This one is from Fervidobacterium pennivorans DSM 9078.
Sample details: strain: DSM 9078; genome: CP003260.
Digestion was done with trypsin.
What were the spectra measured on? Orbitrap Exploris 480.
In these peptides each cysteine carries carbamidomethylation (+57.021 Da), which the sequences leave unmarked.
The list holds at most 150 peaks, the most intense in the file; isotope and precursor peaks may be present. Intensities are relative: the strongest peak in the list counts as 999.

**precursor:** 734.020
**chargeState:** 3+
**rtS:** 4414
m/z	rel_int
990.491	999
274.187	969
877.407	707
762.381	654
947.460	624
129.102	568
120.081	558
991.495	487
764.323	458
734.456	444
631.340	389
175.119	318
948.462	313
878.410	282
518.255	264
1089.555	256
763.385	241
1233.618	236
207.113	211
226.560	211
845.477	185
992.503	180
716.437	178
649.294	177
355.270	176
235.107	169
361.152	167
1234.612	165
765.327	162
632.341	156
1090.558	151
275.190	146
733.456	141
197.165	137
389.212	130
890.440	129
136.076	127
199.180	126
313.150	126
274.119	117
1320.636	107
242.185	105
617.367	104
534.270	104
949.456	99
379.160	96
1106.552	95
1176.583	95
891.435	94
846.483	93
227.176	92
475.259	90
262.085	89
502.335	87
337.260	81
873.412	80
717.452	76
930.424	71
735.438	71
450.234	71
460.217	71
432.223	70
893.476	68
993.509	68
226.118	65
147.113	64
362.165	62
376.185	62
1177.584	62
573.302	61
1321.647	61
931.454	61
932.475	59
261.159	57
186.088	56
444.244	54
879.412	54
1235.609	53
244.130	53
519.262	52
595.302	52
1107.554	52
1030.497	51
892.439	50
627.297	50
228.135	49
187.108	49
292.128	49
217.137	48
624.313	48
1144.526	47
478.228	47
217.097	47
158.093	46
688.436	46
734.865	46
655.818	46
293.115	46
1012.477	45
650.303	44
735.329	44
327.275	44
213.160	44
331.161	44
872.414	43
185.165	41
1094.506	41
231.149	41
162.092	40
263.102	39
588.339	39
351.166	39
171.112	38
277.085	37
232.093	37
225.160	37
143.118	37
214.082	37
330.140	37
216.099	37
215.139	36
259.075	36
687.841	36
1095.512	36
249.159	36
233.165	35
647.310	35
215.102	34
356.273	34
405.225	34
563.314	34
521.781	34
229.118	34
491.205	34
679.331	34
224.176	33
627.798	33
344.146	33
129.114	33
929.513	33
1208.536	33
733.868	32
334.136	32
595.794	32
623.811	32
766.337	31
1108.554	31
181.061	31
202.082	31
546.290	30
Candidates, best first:
1. KLIFDVEM(ox)NM(ox)GQMLEDVR (0.99)
Mods: oxidation on M8 and oxidation on M10
Chemical formula: C93H154N24O31S3
Monoisotopic mass: 2199.0374 Da
Share of listed intensity explained: 42%
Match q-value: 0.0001
Protein: 2-oxoacid:ferredoxin oxidoreductase, alpha subunit (Ferpe_0349, H9UAE7)
Residues: 301-318
Taxon: Fervidobacterium pennivorans
Fragment matches: 120.081 is imm. F; 129.114 is imm. R; 158.093 is y(1)-NH3; 175.119 is y(1); 186.088 is int. GQ; 187.108 is int. DV-CO; 199.180 is int. LI-CO; 215.102 is int. DV; 224.176 is b(2)-H2O; 225.160 is b(2)-NH3; 227.176 is int. LI; 229.118 is int. VE; 233.165 is int. IF-CO; 242.185 is b(2); 259.075 is int. EM(ox)-H2O; 261.159 is int. IF; 262.085 is int. M(ox)N; 263.102 is int. FD; 274.187 is y(2); 275.190 is y(2) isotope; 277.085 is int. EM(ox); 327.275 is a(3); 337.260 is b(3)-H2O; 344.146 is int. DVE; 355.270 is b(3); 356.273 is b(3) isotope; 376.185 is int. IFD; 389.212 is y(3); 502.335 is b(4); 518.255 is y(4); 519.262 is y(4) isotope; 617.367 is b(5); 627.297 is b(10)++; 627.798 is b(10)++ isotope; 631.340 is y(5); 632.341 is y(5) isotope; 688.436 is a(6); 716.437 is b(6); 762.381 is y(6); 763.385 is y(6) isotope; 845.477 is b(7); 846.483 is b(7) isotope; 873.412 is y(7)-NH3; 890.440 is y(7); 930.424 is y(8)-NH3; 947.460 is y(8); 948.462 is y(8) isotope; 1030.497 is y(9)-CH4SO; 1094.506 is y(9); 1095.512 is y(9) isotope; 1106.552 is b(9); 1107.554 is b(9) isotope; 1108.554 is b(9) 2nd isotope; 1208.536 is y(10)
Likely co-fragmented peptide: FSGSVLIDDEVMR (2+), giving 235.107 is b(2); 292.128 is b(3); 379.160 is b(4); 405.225 is y(3); 478.228 is b(5); 534.270 is y(4); 649.294 is y(5); 764.323 is y(6); 877.407 is y(7); 990.491 is y(8); 1089.555 is y(9); 1233.618 is y(11)